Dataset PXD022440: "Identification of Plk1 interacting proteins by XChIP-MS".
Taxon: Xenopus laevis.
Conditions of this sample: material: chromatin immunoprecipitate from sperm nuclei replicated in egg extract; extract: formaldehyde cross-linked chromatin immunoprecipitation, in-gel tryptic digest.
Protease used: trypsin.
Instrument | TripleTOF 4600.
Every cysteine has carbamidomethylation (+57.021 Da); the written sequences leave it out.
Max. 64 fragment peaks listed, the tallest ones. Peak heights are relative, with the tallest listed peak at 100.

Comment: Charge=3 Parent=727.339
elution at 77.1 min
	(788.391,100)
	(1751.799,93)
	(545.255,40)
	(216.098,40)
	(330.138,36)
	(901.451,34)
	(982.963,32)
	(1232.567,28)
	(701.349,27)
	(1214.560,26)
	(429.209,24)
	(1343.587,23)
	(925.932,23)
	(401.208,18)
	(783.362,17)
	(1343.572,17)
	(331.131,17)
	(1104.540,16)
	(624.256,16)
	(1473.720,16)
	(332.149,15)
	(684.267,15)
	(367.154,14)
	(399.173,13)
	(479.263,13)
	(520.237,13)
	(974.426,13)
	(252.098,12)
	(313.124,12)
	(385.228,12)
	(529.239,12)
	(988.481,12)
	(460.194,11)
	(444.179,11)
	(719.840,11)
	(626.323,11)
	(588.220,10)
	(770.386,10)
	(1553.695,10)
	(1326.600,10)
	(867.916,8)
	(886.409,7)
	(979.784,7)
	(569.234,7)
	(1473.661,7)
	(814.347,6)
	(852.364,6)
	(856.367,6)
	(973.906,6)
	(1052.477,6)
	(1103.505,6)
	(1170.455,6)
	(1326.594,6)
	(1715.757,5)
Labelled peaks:
  545.255 y4
  701.349 y6 +GV
  901.451 y8 +IS
  988.481 y9 +S
  1103.505 y10 +D
  1232.567 y11 +E
  1473.720 y13 +LQ
  1751.799 y15 +YD
  925.932 y16++ +V
  982.963 y17++ +N
  216.098 b2 +SQ
  330.138 b3 +N
  429.209 b4 +V
  1214.560 y11-H2O
  1343.587 y12-NH3
  974.426 y17-NH3++
  520.237 int. YDLQ
Best hit: SQNVYDLQEDSISGVCHTK
Estimated probability: 99%
Molecular formula: C90H142N26O35S; Monoisotopic mass: 2178.9852 Da; Intensity explained: 50%; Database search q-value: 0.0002; Observed mass: 2178.995 Da